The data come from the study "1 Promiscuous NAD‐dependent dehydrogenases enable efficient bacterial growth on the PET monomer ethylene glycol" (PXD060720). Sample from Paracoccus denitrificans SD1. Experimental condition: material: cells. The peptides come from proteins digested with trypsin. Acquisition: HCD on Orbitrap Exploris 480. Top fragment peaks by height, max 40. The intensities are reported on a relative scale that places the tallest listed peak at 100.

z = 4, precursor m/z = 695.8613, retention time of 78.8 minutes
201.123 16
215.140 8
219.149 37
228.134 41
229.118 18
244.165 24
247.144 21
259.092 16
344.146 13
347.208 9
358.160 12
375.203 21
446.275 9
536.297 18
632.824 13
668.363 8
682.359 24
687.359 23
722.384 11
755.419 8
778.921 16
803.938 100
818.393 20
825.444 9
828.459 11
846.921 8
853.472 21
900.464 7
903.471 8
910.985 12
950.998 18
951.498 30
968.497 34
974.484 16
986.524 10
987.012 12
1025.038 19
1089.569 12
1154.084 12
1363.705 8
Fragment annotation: 201.123: VE-CO internal | 219.149: VF-CO internal | 228.134: b3 | 229.118: VE internal | 244.165: y2 | 247.144: VF internal | 259.092: EE internal | 344.146: LDD internal | 347.208: a4 | 358.160: VEE internal | 375.203: b4 | 536.297: y15(3+) | 755.419: y14(2+) | 803.938: y15(2+) | 853.472: y16(2+) | 910.985: y17(2+) | 968.497: y18(2+) | 1025.038: y19(2+) | 1089.569: y20(2+) | 1154.084: y21(2+)
Candidate: GAVFVEELDDVPSDRPVIFSAHGVPK (prob. 90%)
Formula: C126H194N32O39; Precursor error: -0.7 ppm; Backbone bonds with an ion: 11 of 25; Measured neutral mass: 2779.416 Da